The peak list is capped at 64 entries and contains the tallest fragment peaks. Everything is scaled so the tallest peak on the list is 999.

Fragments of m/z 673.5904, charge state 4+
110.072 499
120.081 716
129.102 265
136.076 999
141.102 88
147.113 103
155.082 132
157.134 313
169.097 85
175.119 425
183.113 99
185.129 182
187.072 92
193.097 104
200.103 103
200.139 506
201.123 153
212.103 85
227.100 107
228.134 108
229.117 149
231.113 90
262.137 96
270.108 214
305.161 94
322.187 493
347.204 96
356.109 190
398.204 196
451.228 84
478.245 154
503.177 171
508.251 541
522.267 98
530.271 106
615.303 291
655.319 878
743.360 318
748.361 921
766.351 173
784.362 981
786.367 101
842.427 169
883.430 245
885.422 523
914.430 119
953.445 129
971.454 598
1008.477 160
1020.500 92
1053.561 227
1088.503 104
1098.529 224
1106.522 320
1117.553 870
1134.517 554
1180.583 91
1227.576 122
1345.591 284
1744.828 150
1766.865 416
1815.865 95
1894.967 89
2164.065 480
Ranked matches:
- LAQTNPGDKPEVTLENVHPEAFER, probability 90%
PTMs: none
Theoretical neutral mass: 2690.3300 Da
Precursor mass error: +0.9 ppm
Intensity explained: 31%
Residues the ladder does not order: L1-A2, Q3-N5, P6-D8, P10-L14, N16-V17, P19-E20, F22-E23
Marked peaks: 175.119 y1, 451.228 y3, 522.267 y4, 748.361 y6, 885.422 y7, 1098.529 y9, 1227.576 y10, 1766.865 y15, 1894.967 y16, 2164.065 y19, 185.129 b2, 157.134 a2, 270.108 int PGD, 398.204 int PGDK, 110.072 imm(H), 120.081 imm(F)

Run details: Organisms in this study: Spodoptera frugiperda and Trichoplusia ni. The digest was prepared with trypsin. The software merged each recognised isotope cluster into one peak at charge 1.